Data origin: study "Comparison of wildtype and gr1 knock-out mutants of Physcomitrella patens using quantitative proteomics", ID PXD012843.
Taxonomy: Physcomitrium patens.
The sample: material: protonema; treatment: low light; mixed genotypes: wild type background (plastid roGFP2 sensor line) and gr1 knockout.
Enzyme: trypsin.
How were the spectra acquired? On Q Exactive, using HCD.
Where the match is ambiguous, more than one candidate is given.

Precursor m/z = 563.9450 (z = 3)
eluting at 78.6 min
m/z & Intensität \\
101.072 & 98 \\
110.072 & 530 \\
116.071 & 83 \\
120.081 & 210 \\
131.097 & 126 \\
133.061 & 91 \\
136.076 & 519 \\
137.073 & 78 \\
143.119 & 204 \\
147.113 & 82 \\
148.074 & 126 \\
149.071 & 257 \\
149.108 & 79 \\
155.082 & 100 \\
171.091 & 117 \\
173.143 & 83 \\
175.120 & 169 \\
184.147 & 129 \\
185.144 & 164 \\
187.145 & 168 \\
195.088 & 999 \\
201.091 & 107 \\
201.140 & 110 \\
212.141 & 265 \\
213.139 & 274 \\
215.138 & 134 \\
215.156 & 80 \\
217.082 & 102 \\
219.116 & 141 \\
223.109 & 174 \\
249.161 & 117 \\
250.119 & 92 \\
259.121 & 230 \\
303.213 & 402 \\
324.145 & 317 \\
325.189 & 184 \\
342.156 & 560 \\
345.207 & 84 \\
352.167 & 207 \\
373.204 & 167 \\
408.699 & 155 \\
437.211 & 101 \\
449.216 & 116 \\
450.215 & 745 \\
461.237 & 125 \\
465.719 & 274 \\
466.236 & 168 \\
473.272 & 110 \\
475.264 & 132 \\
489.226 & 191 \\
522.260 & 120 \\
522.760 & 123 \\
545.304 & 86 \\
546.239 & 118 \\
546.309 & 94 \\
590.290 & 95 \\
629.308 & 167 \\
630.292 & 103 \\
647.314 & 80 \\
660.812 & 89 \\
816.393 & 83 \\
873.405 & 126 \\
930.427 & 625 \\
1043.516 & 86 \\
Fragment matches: {"a1": 101.072, "immonium Y": 136.076, "y1": 175.120, "y2": 303.213, "internal IGGP": 325.189, "y7 2+": 408.699, "y8 2+": 437.211, "y9 2+": 465.719, "b5-H2O": 466.236, "y4": 475.264, "y10 2+": 522.260, "y10 2+ isotope": 522.760, "y5": 590.290, "b6-H2O": 629.308, "b6-NH3": 630.292, "b6": 647.314, "y12 2+": 660.812, "y7": 816.393, "y8": 873.405, "y9": 930.427, "y10": 1043.516}
Potential peptides: {"QAGINYIGGPEDGDKR": "probable, 95%", "QAGINYLGGPEDGDKR": "unlikely, 5%"}
I/L variants: identical fragment masses.
Elemental formula: C71H112N22O26
Precursor mass error: +0.8 ppm
Bonds covered: 9 of 15
Neutral mass: 1688.813 Da
Order not shown by the fragments: Q1-I4, N5-Y6, P10-E11, G13-D14